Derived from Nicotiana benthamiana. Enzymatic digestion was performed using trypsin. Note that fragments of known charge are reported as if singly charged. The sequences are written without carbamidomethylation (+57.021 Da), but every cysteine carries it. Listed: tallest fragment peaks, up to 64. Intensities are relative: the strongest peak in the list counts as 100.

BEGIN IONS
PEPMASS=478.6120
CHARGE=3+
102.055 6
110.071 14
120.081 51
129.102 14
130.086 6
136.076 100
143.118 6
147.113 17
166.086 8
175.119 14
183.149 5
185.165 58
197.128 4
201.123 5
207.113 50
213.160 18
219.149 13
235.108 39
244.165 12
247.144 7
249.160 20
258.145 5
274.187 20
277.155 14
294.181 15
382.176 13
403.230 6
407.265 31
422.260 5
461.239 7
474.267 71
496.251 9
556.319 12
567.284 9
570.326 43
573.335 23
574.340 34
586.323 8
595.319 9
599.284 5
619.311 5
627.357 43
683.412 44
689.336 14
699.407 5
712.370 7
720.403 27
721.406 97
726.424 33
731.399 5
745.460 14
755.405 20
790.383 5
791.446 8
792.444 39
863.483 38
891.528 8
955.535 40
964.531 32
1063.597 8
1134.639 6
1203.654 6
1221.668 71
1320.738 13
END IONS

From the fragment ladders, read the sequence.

The neutral mass is 1432.814 Da for the 3+ precursor at m/z 478.6120.

y series, read from the C-terminus, starting from water plus a proton (19.018):
y1 175.119: +156.101 = R
y ion 556.319: +381.200 = an unread stretch
y ion 627.357: +71.038 = A
y ion 726.424: +99.067 = V
y ion 863.483: +137.059 = H
y ion 964.531: +101.048 = T
y ion 1063.597: +99.066 = V
y ion 1134.639: +71.042 = A
y ion 1221.668: +87.029 = S
y ion 1320.738: +99.070 = V
Gap between the last y ion and the whole peptide (MH+): 113.08 = L/I

Combined: LVSAVTHVA[381.200]R. These steps give only the mass of each gap. L stands for leucine or isoleucine, which have the same mass.

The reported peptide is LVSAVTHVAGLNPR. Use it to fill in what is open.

381.200: GLNP, 381.201 by calculation
Whole peptide: calculated 1432.815 Da, measured 1432.814.

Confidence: 99%
Interpreted peaks: 175.119: y1 | 556.319: y5 | 627.357: y6 | 726.424: y7 | 863.483: y8 | 964.531: y9 | 1063.597: y10 | 1134.639: y11 | 1221.668: y12 | 1320.738: y13 | 213.160: b2 | 1203.654: y12-H2O | 185.165: a2 | 258.145: VSA internal | 110.071: imm(H)